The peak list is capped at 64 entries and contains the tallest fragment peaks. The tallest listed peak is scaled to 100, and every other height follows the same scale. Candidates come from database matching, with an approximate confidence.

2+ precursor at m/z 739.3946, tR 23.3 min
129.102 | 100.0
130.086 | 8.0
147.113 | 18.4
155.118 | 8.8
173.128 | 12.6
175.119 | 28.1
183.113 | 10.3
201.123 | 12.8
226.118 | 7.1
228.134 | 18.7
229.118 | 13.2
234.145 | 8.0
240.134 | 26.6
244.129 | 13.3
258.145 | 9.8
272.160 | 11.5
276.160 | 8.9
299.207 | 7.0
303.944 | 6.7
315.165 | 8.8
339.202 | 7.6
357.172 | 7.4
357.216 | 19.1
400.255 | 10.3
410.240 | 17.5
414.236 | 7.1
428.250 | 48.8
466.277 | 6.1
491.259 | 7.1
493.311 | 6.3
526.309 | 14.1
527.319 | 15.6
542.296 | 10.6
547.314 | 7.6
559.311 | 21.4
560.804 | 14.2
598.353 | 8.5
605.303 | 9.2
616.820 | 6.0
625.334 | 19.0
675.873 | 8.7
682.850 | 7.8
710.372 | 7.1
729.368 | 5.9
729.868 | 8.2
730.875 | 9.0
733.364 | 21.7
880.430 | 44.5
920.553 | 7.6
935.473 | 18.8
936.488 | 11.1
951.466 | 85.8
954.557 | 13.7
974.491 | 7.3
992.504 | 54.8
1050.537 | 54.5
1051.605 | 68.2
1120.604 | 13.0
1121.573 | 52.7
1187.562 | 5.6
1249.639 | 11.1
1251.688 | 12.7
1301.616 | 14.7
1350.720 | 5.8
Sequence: IDKAVAFQNSQTR
Match probability: 0.99
Monoisotopic mass: 1476.7685 Da; Backbone bonds with an ion: 10 of 12; From protein: Cytochrome b-c1 complex subunit 2, mitochondrial (Uqcrc2, Q9DB77); Order not fixed by the main ion series: S10-T12
Peak identities:
175.119	y1
201.123	a2
229.118	b2
244.129	internal DK
299.207	internal KAV
315.165	internal DKA
339.202	b3-H2O
357.216	b3
400.255	a4
410.240	b4-H2O
414.236	internal DKAV
428.250	b4
491.259	y4
527.319	b5
598.353	b6
605.303	y5
616.820	y11-NH3^2
625.334	y11^2
682.850	y12^2
730.875	precursor-NH3^2
733.364	y6
880.430	y7
951.466	y8
1050.537	y9
1121.573	y10

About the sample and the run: Source organism: Mus musculus. Proteolysis: trypsin. These are HCD spectra acquired on Q Exactive HF.